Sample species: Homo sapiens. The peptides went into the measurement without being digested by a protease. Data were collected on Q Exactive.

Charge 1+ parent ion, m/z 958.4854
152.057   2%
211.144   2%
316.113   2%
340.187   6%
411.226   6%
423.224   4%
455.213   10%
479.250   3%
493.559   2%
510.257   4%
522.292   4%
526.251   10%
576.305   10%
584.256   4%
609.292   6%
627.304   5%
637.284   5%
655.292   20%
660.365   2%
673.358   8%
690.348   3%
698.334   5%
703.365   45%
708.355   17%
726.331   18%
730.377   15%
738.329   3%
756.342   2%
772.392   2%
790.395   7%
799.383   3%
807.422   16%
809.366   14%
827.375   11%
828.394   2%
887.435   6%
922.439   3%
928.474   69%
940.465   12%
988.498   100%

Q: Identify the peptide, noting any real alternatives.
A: APLEDEATL - highly likely, 90%

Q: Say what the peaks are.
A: 316.113: DEA internal, 340.187: PLE internal, 411.226: b4, 455.213: PLED internal, 526.251: b5, 584.256: PLEDE internal, 637.284: b6-H2O, 655.292: b6, 698.334: a7, 726.331: b7, 799.383: a8, 809.366: b8-H2O, 827.375: b8, 887.435: y8, 940.465: prec-H2O